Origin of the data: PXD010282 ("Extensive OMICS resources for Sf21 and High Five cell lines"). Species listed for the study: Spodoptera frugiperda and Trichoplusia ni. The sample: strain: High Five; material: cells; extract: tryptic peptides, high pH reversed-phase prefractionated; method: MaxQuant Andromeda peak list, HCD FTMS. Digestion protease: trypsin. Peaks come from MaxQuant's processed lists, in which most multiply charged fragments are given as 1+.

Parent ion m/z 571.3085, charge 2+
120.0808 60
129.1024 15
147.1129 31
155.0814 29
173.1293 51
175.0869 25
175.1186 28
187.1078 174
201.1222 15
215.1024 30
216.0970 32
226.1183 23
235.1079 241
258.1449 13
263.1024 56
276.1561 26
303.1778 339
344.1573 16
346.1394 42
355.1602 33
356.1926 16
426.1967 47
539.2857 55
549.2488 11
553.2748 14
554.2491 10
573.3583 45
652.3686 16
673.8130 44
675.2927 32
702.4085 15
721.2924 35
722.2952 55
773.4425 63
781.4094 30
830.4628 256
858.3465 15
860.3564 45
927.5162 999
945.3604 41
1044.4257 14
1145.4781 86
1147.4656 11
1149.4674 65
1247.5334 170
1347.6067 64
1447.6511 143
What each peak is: 147.1129: y1 +K | 276.1561: y2 +E | 573.3583: y5 +ALL | 702.4085: y6 +E | 773.4425: y7 +A | 830.4628: y8 +G | 927.5162: y9 +P | 215.1024: b2 +DV | 129.1024: y1-H2O | 258.1449: y2-H2O | 187.1078: a2 | 155.0814: int PG | 226.1183: int PGA | 355.1602: int PGAE | 426.1967: int PGAEA | 539.2857: int PGAEAL
Likeliest peptide: DVPGAEALLEK, probability 99%
Molecular formula: C50H84N12O18
Matched intensity: 50%
Order taken from the database: D1-V2, A7-L9